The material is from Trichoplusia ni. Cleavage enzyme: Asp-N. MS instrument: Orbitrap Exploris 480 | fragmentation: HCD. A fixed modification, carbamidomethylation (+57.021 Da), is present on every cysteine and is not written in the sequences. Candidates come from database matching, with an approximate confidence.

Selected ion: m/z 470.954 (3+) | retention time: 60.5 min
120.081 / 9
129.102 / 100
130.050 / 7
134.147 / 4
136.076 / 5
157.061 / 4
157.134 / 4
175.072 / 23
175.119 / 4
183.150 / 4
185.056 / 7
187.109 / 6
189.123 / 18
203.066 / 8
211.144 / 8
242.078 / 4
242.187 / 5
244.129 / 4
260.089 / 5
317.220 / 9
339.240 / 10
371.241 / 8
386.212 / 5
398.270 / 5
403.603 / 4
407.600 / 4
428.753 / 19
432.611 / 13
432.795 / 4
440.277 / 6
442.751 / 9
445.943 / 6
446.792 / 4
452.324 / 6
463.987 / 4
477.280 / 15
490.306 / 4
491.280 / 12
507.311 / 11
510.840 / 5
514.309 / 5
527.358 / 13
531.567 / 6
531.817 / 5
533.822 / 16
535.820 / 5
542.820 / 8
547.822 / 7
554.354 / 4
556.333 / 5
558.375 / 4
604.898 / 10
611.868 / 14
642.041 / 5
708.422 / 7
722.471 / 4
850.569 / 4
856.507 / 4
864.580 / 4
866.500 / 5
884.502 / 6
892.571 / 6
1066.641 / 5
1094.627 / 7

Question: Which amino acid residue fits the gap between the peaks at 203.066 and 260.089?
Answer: The gap equals 57.023 and corresponds to glycine (G), which has a residue mass of 57.021.

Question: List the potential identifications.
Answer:
  DSGLKRNIPIKLG, very strong, 99%

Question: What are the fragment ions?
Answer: {"175.072": "a2", "189.123": "y2", "611.868": "b11^2", "432.611": "y12^3", "527.358": "y5", "491.280": "b9^2", "604.898": "y11^2", "339.240": "PIK internal", "317.220": "y3", "442.751": "b8^2", "203.066": "b2", "1094.627": "b10", "547.822": "b10^2", "185.056": "b2-H2O", "884.502": "b8", "452.324": "IPIK internal", "386.212": "b7^2", "1066.641": "a10", "260.089": "b3", "856.507": "a8", "403.603": "y11^3", "242.078": "b3-H2O"}